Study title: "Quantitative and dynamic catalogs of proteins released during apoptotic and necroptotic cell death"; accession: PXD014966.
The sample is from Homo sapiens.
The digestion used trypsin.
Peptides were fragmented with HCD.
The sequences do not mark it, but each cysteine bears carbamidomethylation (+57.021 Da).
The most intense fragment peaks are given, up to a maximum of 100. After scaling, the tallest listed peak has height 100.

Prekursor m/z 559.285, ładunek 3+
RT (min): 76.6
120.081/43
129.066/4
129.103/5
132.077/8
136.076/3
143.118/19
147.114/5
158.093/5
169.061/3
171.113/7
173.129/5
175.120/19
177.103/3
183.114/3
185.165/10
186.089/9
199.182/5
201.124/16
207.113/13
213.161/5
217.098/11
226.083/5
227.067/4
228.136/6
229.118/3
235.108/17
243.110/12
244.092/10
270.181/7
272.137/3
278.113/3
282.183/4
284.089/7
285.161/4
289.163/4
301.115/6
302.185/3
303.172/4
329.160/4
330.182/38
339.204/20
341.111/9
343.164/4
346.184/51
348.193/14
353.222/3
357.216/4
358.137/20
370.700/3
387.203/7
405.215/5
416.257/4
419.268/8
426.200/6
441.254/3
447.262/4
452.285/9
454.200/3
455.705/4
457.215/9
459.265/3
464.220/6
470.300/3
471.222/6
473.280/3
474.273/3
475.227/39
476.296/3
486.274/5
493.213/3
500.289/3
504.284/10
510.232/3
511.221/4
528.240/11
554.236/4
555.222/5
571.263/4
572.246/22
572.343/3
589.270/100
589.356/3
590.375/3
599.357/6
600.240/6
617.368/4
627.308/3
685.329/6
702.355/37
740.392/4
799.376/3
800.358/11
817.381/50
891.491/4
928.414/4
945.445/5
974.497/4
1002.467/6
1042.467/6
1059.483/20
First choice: FSLVGIGGQDLNEGNR - 99%
Modifications: none
Share of listed intensity explained: 77%
Neutral mass: 1674.833 Da
Order taken from the database: F1-S2
What each peak is: 120.081 [imm F]; 143.118 [int(GI-CO)]; 158.093 [y1-NH3]; 171.113 [int(GI)]; 173.129 [int(SL-CO)]; 175.120 [y1]; 183.114 [int(SL-H2O)]; 185.165 [int(LV-CO)]; 186.089 [int(GQ)]; 201.124 [int(SL)]; 207.113 [a2]; 213.161 [int(LV)]; 217.098 [b2-H2O]; 228.136 [int(LN)]; 229.118 [int(DL)]; 235.108 [b2]; 243.110 [int(GGQ)]; 244.092 [int(QD)]; 270.181 [int(LVG)]; 272.137 [y2-NH3]; 289.163 [y2]; 301.115 [int(GQD)]; 329.160 [y3-NH3]; 330.182 [b3-H2O]; 343.164 [y6-NH3++]; 346.184 [y3]; 348.193 [b3]; 357.216 [int(SLVG)]; 358.137 [int(GGQD)]; 419.268 [a4]; 447.262 [b4]; 457.215 [y4-H2O]; 464.220 [y8-H2O++]; 471.222 [int(QDLN)]; 475.227 [y4]; 486.274 [b5-H2O]; 504.284 [b5]; 571.263 [y5-H2O]; 572.246 [y5-NH3]; 589.270 [y5]; 599.357 [b6-H2O]; 617.368 [b6]; 685.329 [y6-NH3]; 702.355 [y6]; 799.376 [y7-H2O]; 800.358 [y7-NH3]; 817.381 [y7]; 928.414 [y8-NH3]; 945.445 [y8]; 974.497 [b10]; 1002.467 [y9]; 1042.467 [y10-NH3]; 1059.483 [y10]